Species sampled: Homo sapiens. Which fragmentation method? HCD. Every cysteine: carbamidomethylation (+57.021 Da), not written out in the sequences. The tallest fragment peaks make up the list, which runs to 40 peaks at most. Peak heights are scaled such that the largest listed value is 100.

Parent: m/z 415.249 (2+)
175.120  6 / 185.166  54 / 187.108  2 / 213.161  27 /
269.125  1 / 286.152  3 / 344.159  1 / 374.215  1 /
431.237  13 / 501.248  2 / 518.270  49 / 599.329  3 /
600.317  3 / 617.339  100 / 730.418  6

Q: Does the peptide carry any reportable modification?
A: None to report.

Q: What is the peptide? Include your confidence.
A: VIVSGAQR
Reliability: high, 99%

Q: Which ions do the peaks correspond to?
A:
y1: 175.120
a2: 185.166
internal VS: 187.108
b2: 213.161
y2-NH3: 286.152
internal SGAQ: 344.159
y3: 374.215
y4: 431.237
y5-NH3: 501.248
y5: 518.270
y6-H2O: 599.329
y6-NH3: 600.317
y6: 617.339
y7: 730.418

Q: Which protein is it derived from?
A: Probable splicing factor YJU2B (YJU2B, P13994), residues 110 to 117.

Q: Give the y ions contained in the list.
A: y1, y3, y4, y5, y6 and y7.

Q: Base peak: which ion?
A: You are looking at y6 at m/z 617.339, which corresponds to the last 6 residues (VSGAQR), charge 1+.